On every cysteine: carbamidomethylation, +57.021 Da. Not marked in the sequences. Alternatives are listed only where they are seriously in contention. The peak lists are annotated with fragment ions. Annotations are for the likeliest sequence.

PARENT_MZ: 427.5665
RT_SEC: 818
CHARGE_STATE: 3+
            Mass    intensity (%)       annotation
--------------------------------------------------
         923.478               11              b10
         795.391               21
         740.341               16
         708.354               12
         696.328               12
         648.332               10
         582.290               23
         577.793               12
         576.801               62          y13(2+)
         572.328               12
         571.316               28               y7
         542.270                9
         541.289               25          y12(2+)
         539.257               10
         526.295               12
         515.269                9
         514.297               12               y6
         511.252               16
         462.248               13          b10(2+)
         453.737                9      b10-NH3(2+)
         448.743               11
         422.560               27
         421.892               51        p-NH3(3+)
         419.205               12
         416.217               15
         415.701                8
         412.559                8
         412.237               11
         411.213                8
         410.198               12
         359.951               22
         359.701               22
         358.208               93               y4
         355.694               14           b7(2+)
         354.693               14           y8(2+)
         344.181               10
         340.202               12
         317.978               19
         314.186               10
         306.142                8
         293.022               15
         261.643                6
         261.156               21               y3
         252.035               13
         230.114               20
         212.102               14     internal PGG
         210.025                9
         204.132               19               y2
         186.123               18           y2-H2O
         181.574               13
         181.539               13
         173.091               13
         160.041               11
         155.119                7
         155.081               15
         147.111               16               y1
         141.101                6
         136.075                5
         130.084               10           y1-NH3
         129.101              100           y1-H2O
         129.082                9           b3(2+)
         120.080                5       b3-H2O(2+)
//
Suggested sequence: KAGKGMHGGVPGGK, probability 99%
PTMs: none
Mass error: -3.3 ppm
Bonds covered: 10 of 13
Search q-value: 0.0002
From protein: Extracellular glycoprotein lacritin (LACRT, Q9GZZ8)
Location: 101-114
Species: Homo sapiens
Order taken from the database: K4-M6, G9-V10

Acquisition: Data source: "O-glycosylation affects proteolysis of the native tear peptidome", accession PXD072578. This sample is of Homo sapiens origin. The sample: material: tear fluid; extract: endogenous peptides (10 kDa filtrate). No protease step here; the peptides were measured undigested. Fragmentation was carried out by HCD, with Orbitrap Eclipse as the instrument.